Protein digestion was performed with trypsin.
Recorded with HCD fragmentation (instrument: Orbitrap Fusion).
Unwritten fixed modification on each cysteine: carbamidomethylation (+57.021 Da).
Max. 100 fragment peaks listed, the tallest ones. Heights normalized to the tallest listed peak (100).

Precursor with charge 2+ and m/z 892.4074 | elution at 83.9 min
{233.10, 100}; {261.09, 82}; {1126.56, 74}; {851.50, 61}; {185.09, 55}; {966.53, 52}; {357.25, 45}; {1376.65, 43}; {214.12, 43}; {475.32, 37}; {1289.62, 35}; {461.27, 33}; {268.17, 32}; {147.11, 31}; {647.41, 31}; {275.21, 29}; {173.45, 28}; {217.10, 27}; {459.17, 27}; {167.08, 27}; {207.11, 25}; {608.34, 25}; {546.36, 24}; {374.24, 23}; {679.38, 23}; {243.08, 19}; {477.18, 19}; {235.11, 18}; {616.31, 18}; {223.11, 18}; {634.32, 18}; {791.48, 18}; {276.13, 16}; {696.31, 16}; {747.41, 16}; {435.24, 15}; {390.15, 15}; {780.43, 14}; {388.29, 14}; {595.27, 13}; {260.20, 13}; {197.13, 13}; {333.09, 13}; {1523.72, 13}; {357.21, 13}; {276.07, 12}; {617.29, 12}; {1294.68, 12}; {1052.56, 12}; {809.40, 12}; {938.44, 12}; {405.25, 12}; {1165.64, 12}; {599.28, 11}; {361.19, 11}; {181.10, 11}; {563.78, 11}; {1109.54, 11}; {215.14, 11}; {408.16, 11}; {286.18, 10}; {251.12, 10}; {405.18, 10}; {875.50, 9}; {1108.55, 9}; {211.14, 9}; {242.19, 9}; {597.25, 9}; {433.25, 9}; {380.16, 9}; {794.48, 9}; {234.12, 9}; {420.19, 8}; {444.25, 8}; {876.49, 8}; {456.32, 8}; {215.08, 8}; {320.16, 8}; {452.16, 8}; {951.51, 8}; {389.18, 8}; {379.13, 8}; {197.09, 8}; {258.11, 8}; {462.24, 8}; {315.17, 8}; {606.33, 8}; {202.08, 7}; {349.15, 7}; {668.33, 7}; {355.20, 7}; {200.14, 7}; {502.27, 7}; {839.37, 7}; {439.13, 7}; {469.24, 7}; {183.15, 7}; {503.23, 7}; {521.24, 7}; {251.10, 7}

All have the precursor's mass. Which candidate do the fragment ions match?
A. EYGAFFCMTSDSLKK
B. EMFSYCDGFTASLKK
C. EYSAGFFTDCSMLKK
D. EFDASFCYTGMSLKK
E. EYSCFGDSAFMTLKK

Option B.

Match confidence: 99%
Peak annotations:
m/z 233.10: a2
m/z 261.09: b2
m/z 1126.56: y10
m/z 851.50: y8
m/z 966.53: y9
m/z 1376.65: y12
m/z 475.32: y4
m/z 1289.62: y11
m/z 147.11: y1
m/z 647.41: y6
m/z 275.21: y2
m/z 217.10: internal FS-18
m/z 207.11: internal FS-28
m/z 546.36: y5
m/z 243.08: b2-18
m/z 477.18: b4-18
m/z 235.11: internal FS
m/z 223.11: internal SY-28
m/z 390.15: b3-18
m/z 388.29: y3
m/z 333.09: internal CDG
m/z 1523.72: y13
m/z 276.07: internal CD
m/z 563.78: y10^2
m/z 1109.54: y10-18 isotope
m/z 408.16: b3
m/z 1108.55: y10-18
m/z 242.19: internal LK
m/z 380.16: a3
m/z 794.48: y7
m/z 320.16: internal FTA
m/z 439.13: internal YCD
m/z 251.10: internal SY
Further peaks fit a co-eluting peptide: VNFQELTCPTHVPLK (2+, m/z 891.97): b2 214.12, y2 260.20, y3 357.25, b3 361.19, y4 456.32, y7 791.48, y8 951.51, y9 1052.56, y10 1165.64, y11 1294.68